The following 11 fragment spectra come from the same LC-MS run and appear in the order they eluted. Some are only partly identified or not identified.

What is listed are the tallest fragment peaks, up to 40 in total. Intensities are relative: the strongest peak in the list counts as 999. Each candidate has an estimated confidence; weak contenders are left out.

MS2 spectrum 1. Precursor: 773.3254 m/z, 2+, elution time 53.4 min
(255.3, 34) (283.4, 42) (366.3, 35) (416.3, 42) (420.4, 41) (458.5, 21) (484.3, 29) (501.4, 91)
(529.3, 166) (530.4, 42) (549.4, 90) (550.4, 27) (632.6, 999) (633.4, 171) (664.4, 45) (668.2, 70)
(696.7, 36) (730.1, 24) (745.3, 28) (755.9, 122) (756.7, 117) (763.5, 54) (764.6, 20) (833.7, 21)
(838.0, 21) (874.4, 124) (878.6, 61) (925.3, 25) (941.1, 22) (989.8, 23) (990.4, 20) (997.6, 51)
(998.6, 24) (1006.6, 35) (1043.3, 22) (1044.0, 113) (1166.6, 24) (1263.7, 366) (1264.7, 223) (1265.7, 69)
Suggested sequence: GPGAPC(cam)QDVDEC(pam)AR
Confidence: 0.70
Marked peaks: [(632.6, "y10(2+)"), (1263.7, "y10"), (1264.7, "y10+i"), (549.4, "y4"), (668.2, "y11(2+)"), (878.6, "y7"), (763.5, "y6"), (997.6, "b10"), (664.4, "y5"), (283.4, "b4"), (420.4, "y3"), (696.7, "y12(2+)"), (1006.6, "y8"), (255.3, "a4"), (550.4, "y4+i"), (998.6, "b10+i"), (1166.6, "y9")]

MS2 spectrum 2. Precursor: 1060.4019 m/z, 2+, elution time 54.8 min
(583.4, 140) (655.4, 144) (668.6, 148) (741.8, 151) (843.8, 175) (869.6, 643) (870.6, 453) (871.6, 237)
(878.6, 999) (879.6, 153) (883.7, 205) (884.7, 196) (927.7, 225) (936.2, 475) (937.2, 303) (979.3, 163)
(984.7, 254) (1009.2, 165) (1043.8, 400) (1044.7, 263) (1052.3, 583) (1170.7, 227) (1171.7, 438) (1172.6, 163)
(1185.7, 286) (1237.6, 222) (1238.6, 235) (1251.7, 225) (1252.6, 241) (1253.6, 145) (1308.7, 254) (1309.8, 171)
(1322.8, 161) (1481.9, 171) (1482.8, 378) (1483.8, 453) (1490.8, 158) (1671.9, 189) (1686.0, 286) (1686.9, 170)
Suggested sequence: YSD(me)ASDC(cam)HGEDSQAFC(cam)EK
Confidence: 0.20
Could also be: YSDASDC(cam)HGE(me)DSQAFC(cam)EK 0.10
These differ only in where the modification sits.
Marked peaks under the best match: [(869.6, "y7"), (870.6, "y7+i"), (984.7, "y8"), (1170.7, "y10"), (1251.7, "b11"), (979.3, "y17(2+)"), (583.4, "y4")]

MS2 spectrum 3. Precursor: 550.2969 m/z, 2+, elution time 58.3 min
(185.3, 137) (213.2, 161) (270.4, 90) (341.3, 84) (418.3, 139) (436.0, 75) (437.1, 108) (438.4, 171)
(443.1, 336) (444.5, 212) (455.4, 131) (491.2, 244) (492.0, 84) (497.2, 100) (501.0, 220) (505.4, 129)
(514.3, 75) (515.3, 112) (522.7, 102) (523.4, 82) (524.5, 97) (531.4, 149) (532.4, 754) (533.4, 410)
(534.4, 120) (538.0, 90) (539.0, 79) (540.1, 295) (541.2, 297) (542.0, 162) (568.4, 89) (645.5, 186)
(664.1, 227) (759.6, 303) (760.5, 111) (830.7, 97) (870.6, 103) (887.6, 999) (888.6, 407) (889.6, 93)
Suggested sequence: VLGANLNGGER
Confidence: 0.99
Marked peaks: [(887.6, "y9"), (532.4, "y5"), (888.6, "y9+i"), (759.6, "y7"), (501.0, "y10(2+)"), (444.5, "y9(2+)"), (645.5, "y6"), (438.4, "b5-17"), (213.2, "b2"), (418.3, "y4"), (185.3, "a2"), (455.4, "b5"), (760.5, "y7+i"), (830.7, "y8"), (270.4, "b3"), (568.4, "b6"), (341.3, "b4"), (514.3, "y5-18")]

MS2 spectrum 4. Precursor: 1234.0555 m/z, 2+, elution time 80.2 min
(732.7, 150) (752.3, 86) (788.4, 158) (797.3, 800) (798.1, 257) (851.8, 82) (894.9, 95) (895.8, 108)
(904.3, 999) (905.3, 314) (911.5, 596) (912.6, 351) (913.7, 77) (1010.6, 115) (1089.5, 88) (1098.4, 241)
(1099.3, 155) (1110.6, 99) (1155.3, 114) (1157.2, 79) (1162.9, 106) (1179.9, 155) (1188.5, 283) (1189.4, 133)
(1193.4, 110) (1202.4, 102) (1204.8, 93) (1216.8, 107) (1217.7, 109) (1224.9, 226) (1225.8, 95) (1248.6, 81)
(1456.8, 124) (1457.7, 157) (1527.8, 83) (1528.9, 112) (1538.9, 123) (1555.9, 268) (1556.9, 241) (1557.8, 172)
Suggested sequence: AAEC(cam)LDVDEC(cam)HRVPPPC(cam)DLGR at M+1
Confidence: 0.90
Marked peaks: [(904.3, "y15(2+)"), (797.3, "y13(2+)"), (911.5, "y8"), (912.6, "y8+i"), (1555.9, "b13"), (1098.4, "y18(2+)"), (1556.9, "b13+i"), (1224.9, "precursor-18(2+)"), (732.7, "y12(2+)"), (1456.8, "b12"), (1538.9, "b13-17"), (1010.6, "y9"), (1162.9, "y19(2+)")]

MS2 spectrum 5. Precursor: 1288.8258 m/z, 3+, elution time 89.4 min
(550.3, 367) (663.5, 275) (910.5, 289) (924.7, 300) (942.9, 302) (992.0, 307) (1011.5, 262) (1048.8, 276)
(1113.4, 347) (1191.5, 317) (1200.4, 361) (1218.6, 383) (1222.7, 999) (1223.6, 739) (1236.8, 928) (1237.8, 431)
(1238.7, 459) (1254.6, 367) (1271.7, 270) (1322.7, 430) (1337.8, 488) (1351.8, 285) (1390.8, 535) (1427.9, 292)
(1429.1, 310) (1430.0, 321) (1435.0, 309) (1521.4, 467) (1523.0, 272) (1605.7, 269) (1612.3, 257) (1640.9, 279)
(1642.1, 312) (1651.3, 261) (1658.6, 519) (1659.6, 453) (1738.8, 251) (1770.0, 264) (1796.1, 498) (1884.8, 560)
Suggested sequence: unassigned

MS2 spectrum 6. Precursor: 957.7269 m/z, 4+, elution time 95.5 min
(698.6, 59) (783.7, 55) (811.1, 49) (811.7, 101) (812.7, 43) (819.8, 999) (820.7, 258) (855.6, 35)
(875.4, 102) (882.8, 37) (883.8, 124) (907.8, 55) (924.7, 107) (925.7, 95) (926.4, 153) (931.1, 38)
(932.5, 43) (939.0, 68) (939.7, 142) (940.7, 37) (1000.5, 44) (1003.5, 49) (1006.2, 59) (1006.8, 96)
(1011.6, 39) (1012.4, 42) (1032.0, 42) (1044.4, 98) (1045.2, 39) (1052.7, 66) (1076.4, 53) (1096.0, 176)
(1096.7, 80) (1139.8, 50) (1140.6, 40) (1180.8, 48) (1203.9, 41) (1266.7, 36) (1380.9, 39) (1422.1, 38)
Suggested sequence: unidentified

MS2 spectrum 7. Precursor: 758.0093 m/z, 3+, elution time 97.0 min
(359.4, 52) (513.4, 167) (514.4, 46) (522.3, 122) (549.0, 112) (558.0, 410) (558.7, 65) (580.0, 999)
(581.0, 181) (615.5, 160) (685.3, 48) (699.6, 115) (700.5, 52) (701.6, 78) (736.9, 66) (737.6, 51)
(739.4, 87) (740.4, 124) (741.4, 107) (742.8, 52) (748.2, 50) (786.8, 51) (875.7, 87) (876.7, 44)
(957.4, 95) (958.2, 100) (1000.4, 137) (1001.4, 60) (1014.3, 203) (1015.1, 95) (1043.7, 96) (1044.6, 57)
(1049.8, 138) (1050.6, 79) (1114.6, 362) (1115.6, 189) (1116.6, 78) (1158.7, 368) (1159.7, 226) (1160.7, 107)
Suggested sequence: REC(cam)YFDTAAPDAC(pam)DNILAR
Confidence: 0.40
Marked peaks: [(580.0, "y10(2+)"), (558.0, "b9(2+)"), (1158.7, "y10"), (1114.6, "b9"), (1159.7, "y10+i"), (1014.3, "b17(2+)"), (1115.6, "b9+i"), (615.5, "y11(2+)"), (1049.8, "b18(2+) or y18-18(2+)"), (522.3, "b8(2+) or y9-18(2+)"), (699.6, "b12(2+)"), (549.0, "b9-18(2+)"), (1043.7, "b8"), (957.4, "b16(2+)"), (739.4, "b5-17"), (875.7, "y7"), (1044.6, "b8+i"), (359.4, "y3"), (786.8, "b13(2+)"), (876.7, "y7+i")]

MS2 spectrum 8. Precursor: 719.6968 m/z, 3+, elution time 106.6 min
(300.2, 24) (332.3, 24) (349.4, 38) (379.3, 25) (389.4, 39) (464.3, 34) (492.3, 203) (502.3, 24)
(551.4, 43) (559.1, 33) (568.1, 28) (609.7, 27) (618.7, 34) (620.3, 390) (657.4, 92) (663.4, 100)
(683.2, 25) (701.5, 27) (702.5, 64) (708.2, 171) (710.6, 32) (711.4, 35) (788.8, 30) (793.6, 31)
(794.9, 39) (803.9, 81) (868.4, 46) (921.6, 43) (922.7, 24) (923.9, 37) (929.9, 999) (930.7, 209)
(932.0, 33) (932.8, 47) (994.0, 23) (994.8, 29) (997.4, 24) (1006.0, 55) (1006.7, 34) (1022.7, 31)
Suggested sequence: Q(deam)KHAQAVEELTEQLEQFK
Confidence: 0.45
Could also be: QKHAQ(deam)AVEELTEQLEQFK 0.30; QKHAQAVEELTEQ(deam)LEQFK 0.05
These differ only in where the modification sits.
Marked peaks under the best match: [(803.9, "b14(2+)"), (551.4, "y4"), (921.6, "y7"), (922.7, "y7+i")]

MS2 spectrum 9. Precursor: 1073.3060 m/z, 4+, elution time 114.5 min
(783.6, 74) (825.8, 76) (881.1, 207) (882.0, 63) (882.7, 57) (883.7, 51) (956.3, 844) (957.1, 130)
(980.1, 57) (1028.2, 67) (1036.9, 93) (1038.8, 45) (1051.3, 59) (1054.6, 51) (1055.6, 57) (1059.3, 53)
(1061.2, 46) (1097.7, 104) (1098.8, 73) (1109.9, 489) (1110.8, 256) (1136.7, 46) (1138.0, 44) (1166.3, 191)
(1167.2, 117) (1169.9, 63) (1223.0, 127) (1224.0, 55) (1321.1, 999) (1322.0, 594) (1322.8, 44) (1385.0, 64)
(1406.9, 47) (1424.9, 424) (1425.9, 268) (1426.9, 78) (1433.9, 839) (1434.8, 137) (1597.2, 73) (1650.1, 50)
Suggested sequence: KEPEVTVVSQPTEPQPVLIPSININSDSGEN(deam)KEEIGSLSK
Confidence: 0.25
Could also be: KEPEVTVVSQPTEPQPVLIPSIN(deam)INSDSGENKEEIGSLSK 0.25; KEPEVTVVSQPTEPQPVLIPSININ(deam)SDSGENKEEIGSLSK 0.25
These differ only in where the modification sits.
Marked peaks under the best match: [(1321.1, "y25(2+)"), (956.3, "y27(3+)"), (1433.9, "y27(2+)"), (1109.9, "y21(2+)"), (1424.9, "b13"), (1425.9, "b13+i"), (1223.0, "y23(2+)"), (1097.7, "b10"), (1036.9, "b19(2+)"), (825.8, "b15(2+)"), (783.6, "b7"), (1098.8, "b10+i"), (980.1, "b18(2+)"), (882.7, "b8"), (1650.1, "b15"), (1406.9, "b13-18")]

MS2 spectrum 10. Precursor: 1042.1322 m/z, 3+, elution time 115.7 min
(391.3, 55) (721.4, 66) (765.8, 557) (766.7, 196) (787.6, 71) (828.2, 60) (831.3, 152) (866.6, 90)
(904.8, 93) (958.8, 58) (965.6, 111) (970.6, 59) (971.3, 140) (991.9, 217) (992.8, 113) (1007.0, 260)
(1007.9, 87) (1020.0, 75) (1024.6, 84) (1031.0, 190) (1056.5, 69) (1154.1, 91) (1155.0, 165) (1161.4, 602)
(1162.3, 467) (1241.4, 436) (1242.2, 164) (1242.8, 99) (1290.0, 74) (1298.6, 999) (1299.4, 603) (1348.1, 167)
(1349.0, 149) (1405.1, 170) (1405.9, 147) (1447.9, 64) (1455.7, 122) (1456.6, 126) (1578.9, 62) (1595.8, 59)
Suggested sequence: TNTNVNC(cam)PIEC(pam)FMPLDVQADREDSRE
Confidence: 0.40
Marked peaks: [(1161.4, "y19(2+)"), (765.8, "y13(2+)"), (1241.4, "y20(2+)"), (991.9, "y16(2+)"), (1405.1, "y23(2+)"), (1348.1, "y22(2+)"), (831.3, "y14(2+)"), (904.8, "y15(2+)"), (970.6, "y24(3+)"), (1595.8, "b13"), (391.3, "y3")]

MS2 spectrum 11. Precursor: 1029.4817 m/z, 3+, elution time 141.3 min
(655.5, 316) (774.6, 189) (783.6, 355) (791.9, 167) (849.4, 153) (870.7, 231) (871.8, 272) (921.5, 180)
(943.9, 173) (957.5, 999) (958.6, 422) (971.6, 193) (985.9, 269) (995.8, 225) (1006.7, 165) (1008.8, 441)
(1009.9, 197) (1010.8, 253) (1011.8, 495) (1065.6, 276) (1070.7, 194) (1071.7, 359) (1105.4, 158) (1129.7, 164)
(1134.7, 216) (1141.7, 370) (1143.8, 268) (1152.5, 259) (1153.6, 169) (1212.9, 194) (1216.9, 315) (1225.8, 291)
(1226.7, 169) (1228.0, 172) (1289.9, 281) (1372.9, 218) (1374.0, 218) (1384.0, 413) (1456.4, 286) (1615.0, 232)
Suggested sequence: FSTFDRDQDLFVQN(deam)C(cam)AALSSGAFWFR
Confidence: 0.30
Could also be: FSTFDRDQ(deam)DLFVQNC(cam)AALSSGAFWFR 0.25; FSTFDR(cit)DQDLFVQNC(cam)AALSSGAFWFR 0.15; FSTFDRDQDLFVQ(deam)NC(cam)AALSSGAFWFR 0.10
These differ only in where the modification sits.
Marked peaks under the best match: [(957.5, "y8"), (958.6, "y8+i"), (1141.7, "y10"), (783.6, "y6"), (655.5, "y4"), (1216.9, "b22(2+)"), (1225.8, "b10"), (1065.6, "b18(2+)"), (1143.8, "b20-18(2+)"), (1152.5, "b20(2+)"), (870.7, "y7"), (1372.9, "y12"), (1374.0, "y12+i"), (1070.7, "y9"), (1212.9, "y11"), (1226.7, "b10+i")]

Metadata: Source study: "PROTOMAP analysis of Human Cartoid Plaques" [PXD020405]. Source organism: Homo sapiens. The study compares the proteome of ruptured (ulcerated) regions of human carotid atherosclerotic plaques with stable plaque tissue from the same specimens, using the PROTOMAP approach. Sample details: material: carotid atherosclerotic plaque tissue; clinical group: carotid atherosclerosis; method: SDS-PAGE in-gel tryptic digest, label-free LC-MS/MS; fraction: gel band 2. Cleaved with trypsin. Note that fragmentation was by CID. Low-resolution MS/MS; allow 0.5 m/z on fragment masses.